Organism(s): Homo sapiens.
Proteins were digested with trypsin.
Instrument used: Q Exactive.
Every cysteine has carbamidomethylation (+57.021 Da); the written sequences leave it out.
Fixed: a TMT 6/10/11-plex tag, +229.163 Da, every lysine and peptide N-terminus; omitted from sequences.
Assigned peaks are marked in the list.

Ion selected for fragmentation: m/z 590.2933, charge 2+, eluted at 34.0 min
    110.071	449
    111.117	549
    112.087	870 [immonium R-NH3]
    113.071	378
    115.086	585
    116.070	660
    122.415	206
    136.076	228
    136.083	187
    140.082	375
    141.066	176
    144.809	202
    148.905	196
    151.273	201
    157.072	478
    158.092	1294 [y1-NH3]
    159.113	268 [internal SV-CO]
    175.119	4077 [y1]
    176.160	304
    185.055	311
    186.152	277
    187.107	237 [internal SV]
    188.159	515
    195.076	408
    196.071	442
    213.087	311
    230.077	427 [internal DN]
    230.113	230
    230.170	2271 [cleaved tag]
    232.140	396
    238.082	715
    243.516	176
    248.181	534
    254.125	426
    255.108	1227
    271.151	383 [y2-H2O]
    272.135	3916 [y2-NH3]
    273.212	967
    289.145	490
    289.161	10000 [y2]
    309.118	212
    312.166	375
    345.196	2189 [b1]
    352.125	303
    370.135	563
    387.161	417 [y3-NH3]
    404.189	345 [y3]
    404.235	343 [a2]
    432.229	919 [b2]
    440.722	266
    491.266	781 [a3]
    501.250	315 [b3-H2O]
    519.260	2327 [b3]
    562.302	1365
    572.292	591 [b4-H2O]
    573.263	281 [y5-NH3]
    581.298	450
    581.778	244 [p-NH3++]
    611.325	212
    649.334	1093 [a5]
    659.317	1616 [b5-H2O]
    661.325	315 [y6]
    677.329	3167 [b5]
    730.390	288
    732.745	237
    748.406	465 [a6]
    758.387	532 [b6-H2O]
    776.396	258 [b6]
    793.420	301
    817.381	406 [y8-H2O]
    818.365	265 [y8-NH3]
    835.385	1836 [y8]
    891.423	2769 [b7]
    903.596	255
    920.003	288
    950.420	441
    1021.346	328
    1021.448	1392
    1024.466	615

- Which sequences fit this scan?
  DSSASVDNR
ID confidence: 99%

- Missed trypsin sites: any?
  None.

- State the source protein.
  Ubiquitin carboxyl-terminal hydrolase 47 (USP47, Q96K76), residues 916 to 924.

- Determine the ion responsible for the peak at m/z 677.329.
  The identity of the m/z 677.329 peak is b5: the first 5 residues (DSSAS), charge 1+.

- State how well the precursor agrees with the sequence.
  The calculated m/z equals 590.2938; accordingly, the error equals -0.8 ppm.